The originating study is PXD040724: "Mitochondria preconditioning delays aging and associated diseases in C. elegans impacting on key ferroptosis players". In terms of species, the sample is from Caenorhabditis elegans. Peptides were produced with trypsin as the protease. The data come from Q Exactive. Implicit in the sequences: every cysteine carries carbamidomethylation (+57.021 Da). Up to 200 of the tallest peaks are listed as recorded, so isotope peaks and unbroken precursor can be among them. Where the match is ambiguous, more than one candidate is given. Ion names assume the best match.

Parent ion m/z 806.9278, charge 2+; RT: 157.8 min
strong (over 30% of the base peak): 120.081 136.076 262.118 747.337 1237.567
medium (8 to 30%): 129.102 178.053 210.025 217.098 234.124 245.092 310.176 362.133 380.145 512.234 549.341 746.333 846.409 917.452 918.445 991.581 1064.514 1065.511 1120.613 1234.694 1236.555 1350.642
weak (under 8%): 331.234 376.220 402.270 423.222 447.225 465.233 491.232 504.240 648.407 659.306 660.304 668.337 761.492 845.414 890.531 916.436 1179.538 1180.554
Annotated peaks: [(331.234, "y3"), (402.270, "y4"), (549.341, "y5"), (648.407, "y6"), (761.492, "y7"), (890.531, "y8"), (991.581, "y9"), (1120.613, "y10"), (380.145, "b3"), (1064.514, "b9"), (129.102, "y1-H2O"), (362.133, "b3-H2O"), (120.081, "Imm-F"), (136.076, "Imm-Y"), (1065.511, "b9 isotope")]
Best hit: ESYIETELVFALAK
Certainty: confident
Elemental formula: C75H117N15O24
Error: +0.9 ppm
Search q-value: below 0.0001
Organism: Caenorhabditis elegans
Neutral mass: 1611.841 Da
Probable second peptide in the scan: FNIGDFAVSFSDYK (2+, m/z 805.38): b2 262.118, y2 310.176, y4 512.234, y5 659.306, y6 746.333, y8 916.436